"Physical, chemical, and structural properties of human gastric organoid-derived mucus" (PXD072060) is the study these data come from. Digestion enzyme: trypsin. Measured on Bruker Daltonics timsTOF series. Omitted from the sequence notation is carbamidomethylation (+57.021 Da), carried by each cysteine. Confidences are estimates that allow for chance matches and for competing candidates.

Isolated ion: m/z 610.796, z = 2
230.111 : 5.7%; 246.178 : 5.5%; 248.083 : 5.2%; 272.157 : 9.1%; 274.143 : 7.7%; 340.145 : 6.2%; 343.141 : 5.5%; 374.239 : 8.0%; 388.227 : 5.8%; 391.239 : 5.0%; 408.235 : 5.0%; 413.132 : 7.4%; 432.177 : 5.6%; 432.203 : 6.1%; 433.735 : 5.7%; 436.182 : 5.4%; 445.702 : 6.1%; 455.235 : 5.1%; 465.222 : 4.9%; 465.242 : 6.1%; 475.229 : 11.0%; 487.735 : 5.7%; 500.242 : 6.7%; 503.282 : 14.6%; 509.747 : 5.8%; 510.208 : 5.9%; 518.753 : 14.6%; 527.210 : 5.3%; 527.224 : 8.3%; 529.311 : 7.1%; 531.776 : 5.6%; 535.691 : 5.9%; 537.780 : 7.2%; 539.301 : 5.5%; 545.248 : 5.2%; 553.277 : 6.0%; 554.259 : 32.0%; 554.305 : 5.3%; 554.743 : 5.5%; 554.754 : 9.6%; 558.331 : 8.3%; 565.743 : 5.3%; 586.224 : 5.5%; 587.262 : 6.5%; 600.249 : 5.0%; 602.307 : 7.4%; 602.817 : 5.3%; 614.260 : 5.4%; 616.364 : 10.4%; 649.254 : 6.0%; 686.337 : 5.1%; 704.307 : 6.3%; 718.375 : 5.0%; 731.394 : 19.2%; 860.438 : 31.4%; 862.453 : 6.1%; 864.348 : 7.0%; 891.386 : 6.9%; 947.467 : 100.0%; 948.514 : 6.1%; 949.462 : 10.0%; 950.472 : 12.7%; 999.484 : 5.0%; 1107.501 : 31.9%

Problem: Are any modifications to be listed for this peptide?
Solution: No.

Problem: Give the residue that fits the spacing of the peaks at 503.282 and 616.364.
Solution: The separation is 113.082, consistent with leucine or isoleucine (L/I) at residue mass 113.084.

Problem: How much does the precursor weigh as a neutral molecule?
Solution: A neutral mass of 1219.577 Da follows from (m/z − 1.00728) × 2.

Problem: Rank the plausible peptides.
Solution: {"ICSEDLEGAVK": "99%"}

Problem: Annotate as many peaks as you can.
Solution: 246.178 = y2, 343.141 = b3-H2O, 374.239 = y4, 503.282 = y5, 545.248 = y10-H2O 2+, 554.259 = y10 2+, 616.364 = y6, 731.394 = y7, 860.438 = y8, 947.467 = y9, 1107.501 = y10